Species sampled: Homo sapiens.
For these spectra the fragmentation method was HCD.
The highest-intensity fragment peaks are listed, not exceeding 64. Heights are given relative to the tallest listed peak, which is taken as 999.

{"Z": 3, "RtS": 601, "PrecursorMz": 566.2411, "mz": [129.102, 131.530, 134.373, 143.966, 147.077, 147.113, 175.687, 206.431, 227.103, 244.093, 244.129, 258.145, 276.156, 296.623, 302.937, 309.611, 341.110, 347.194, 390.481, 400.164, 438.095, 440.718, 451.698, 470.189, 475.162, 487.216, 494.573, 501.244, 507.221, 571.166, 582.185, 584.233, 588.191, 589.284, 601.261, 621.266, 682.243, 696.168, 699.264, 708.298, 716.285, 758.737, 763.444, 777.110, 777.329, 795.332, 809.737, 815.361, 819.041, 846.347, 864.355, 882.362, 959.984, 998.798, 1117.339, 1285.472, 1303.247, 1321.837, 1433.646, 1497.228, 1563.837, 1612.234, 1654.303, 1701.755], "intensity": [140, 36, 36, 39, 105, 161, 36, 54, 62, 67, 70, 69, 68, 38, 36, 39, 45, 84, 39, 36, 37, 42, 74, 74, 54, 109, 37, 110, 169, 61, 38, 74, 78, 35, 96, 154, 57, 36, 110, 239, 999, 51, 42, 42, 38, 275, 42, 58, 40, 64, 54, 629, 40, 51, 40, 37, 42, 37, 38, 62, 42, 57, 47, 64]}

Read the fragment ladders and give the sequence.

With m/z 566.2411 and charge 3+, the precursor has a neutral mass of 1695.701 Da.

The y-ion series, read from the C-terminus, with a start of 19.018 (water plus a proton):
y1 147.113: +128.095 = K
y2 276.156: +129.043 = E
y3 347.194: +71.038 = A
y4 507.221: +160.027 = C(+57.02)
y5 621.266: +114.045 = N
y6 708.298: +87.032 = S
y7 795.332: +87.034 = S
y8 882.362: +87.030 = S
Step from the last y ion to MH+: 814.35 = an unassigned stretch

b series (read from the N-terminus; start 1.007, a proton):
b2 244.129: +243.122 = a gap, perhaps D + K, or R + S
b4 487.216: +243.087 = a gap, perhaps D + Q, or E + N, or G + W
b5 601.261: +114.045 = N
b6 716.285: +115.024 = D
b7 815.361: +99.076 = V

Putting the steps together: {243.122}{243.087}NDVSSSNC(+57.02)AEK. This is not a full sequence.

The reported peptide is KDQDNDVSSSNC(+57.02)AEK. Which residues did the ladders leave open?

KD accounts for the 243.122 gap (calc. 243.122).
QD accounts for the 243.087 gap (calc. 243.086).
Whole peptide: calculated 1695.701 Da, measured 1695.701.

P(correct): 0.99
Fragment matches:
| m/z | ion |
|---|---|
| 129.102 | y(1)-H2O |
| 147.113 | y(1) |
| 227.103 | b(2)-NH3 |
| 244.093 | int DQ |
| 244.129 | b(2) |
| 258.145 | y(2)-H2O |
| 276.156 | y(2) |
| 347.194 | y(3) |
| 451.698 | b(8)^2 |
| 470.189 | b(4)-NH3 |
| 475.162 | int NC(+57.02)AE |
| 487.216 | b(4) |
| 507.221 | y(4) |
| 584.233 | b(5)-NH3 |
| 601.261 | b(5) |
| 621.266 | y(5) |
| 699.264 | b(6)-NH3 |
| 708.298 | y(6) |
| 716.285 | b(6) |
| 777.329 | y(7)-H2O |
| 795.332 | y(7) |
| 815.361 | b(7) |
| 864.355 | y(8)-H2O |
| 882.362 | y(8) |